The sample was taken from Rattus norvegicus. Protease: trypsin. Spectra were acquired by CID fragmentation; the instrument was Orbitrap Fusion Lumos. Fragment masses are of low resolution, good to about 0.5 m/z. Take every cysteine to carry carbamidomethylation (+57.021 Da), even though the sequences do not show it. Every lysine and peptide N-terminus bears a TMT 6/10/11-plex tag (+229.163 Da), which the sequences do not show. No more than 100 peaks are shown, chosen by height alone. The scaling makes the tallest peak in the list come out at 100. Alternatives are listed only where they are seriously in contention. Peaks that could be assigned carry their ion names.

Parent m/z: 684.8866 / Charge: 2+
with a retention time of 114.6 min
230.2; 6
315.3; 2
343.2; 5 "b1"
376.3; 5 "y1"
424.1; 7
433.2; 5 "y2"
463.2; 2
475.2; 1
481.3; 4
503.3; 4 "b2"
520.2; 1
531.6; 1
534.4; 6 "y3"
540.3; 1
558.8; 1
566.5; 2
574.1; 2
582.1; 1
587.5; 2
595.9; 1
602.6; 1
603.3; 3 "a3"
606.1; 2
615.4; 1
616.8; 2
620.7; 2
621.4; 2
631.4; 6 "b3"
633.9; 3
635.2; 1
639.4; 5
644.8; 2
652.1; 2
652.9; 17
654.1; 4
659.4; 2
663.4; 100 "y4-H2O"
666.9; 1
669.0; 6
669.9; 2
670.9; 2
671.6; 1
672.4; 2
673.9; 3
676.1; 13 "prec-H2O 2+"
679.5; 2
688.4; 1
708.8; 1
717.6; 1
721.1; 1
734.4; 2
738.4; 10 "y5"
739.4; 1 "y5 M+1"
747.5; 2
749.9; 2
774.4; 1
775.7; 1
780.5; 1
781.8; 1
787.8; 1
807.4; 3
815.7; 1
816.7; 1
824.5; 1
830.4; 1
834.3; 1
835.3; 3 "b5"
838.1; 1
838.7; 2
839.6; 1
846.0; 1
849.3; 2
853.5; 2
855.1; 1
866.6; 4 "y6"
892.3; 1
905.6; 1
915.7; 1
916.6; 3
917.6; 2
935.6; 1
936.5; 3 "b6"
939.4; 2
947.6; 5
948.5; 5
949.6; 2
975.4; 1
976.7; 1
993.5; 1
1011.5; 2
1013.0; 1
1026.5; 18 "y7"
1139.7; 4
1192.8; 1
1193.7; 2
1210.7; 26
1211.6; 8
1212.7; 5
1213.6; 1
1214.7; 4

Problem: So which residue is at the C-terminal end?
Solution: K, lysine.

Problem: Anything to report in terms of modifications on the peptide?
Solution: No.

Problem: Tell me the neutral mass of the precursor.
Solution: 1367.759 Da = 2 × (m/z − 1.00728).

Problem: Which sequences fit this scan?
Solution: ICQGFTGK
Chance of being right: 99%

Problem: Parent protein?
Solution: Succinate--CoA ligase [ADP/GDP-forming] subunit alpha, mitochondrial (Suclg1, P13086), residues 59 to 66 (shared; other genes: 1).

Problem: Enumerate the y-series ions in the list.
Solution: y1, y2, y3, y5, y6 and y7.

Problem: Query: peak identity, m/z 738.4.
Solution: The annotation at m/z 738.4 is y5, which stands for the last 5 residues (GFTGK), charge 1+.